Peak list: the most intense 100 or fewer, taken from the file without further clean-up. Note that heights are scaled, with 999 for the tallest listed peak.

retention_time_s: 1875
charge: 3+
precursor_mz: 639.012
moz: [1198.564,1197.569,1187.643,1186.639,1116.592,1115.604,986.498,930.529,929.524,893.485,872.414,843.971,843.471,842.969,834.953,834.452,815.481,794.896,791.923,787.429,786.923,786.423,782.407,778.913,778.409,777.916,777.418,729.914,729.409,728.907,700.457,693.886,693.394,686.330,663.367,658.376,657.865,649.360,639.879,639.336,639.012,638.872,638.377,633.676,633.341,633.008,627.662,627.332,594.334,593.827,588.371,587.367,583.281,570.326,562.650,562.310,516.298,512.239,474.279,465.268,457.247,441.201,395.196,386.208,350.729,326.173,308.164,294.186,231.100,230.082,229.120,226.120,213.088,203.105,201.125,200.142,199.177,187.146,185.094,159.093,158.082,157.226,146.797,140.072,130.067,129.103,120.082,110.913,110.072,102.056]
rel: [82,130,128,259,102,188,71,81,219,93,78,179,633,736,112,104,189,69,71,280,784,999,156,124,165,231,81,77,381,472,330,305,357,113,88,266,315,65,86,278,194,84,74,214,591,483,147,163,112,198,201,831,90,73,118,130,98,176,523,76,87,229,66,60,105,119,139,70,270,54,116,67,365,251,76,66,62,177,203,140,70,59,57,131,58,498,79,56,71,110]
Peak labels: y5 474.279, y6 +L 587.367, y6^2+ 294.186, y7 +L 700.457, y7^2+ 350.729, y8 +D 815.481, y9 +N 929.524, y9^2+ 465.268, y10 +W 1115.604, y11 +A 1186.639, y11^2+ 593.827, y12^2+ +K 657.865, y13^2+ +A 693.394, y14^2+ +A 728.907, y15^2+ +D 786.423, y16^2+ +L 842.969, y16^3+ 562.310, y17^2+ +T 893.485, b2 +ET 231.100, b9 986.498, y1-18 129.103, y5-17 457.247, y6-17 570.326, y12-17^2+ 649.360, y15-18^2+ 777.418, y15-17^2+ 777.916, y16-17^2+ 834.452, b2-18 213.088, b3-18 326.173, b4-18 441.201, b5-18 512.239, b6-18 583.281, b8-18 782.407, b11-18 1197.569, a1 102.056, a2 203.105, precursor-18^3+ 633.008, precursor^3+ 639.012, int(AK) 200.142, int(LD-28) 201.125, int(LD) 229.120, int(DAAK) 386.208, imm. W 159.093, y16^3+ isotope 562.650, y6 isotope 588.371, y11^2+ isotope 594.334, precursor-18^3+ isotope 633.341, precursor-18^3+ 2nd isotope 633.676, y14^2+ isotope 729.409, y14^2+ 2nd isotope 729.914, y15^2+ isotope 786.923, y15^2+ 2nd isotope 787.429, y16-17^2+ isotope 834.953, y16^2+ isotope 843.471, y16^2+ 2nd isotope 843.971, y9 isotope 930.529, y11 isotope 1187.643, b11-18 isotope 1198.564
Best candidate: ETLDAAKAWNDLLGRGGK - 99%
Modifications: none
Calculated mass: 1913.9959 Da
Matched intensity: 80%
Backbone bonds with an ion: 13 of 17
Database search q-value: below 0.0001
Residues whose order the peaks leave open: G14-K18

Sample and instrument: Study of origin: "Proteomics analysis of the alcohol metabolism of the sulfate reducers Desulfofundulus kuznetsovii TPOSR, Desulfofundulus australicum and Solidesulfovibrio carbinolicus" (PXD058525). Conditions of this sample: material: cells; genotype: wild type; treatment: electron donor: ethanol; dose: 20 mM; medium: sulfate basal medium with cobalt and vitamin B12; time: mid-exponential phase. The peptides result from digestion with trypsin. Instrument: Orbitrap Exploris 480 (fragmentation by HCD).